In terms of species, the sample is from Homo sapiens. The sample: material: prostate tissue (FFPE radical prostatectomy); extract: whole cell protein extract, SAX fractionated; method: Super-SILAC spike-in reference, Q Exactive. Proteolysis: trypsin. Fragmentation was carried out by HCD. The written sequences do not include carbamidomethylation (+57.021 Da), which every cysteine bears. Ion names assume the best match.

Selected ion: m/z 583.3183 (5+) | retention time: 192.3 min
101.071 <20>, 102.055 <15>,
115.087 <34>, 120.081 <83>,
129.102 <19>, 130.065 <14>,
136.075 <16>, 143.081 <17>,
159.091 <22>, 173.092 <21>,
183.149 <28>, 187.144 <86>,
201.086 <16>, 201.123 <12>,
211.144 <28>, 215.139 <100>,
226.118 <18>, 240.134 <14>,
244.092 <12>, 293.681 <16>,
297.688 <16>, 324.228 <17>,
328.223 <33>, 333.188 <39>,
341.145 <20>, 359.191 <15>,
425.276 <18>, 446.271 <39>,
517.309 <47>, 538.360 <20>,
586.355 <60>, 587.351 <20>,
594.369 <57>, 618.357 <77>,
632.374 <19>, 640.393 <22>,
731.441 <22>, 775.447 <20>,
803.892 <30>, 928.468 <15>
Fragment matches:
y3+	333.188
y4+	446.271
y5+	517.309
y6+	618.357
y7+	731.441
b2+	215.139
b3+	328.223
b4+	425.276
b5+	538.360
a2+	187.144
int TA	173.092
int IP-CO	183.149
int IS	201.123
int IP	211.144
int PQ	226.118
int QD	244.092
int IIP	324.228
int PQD	341.145
imm Q	101.071
imm F	120.081
Ranking: {"TIIPLISQCTPKVDFPQDQLTALTGR": 0.90}
Mods: only the fixed ones; Chemical formula: C129H214N34O40S; Calculated monoisotopic mass: 2911.5477 Da; Intensity explained: 62%; Protein: Malate dehydrogenase, mitochondrial (MDH2, P40926); Residues: 204-229; Order taken from the database: T1-I2, I6-Q19, T24-R26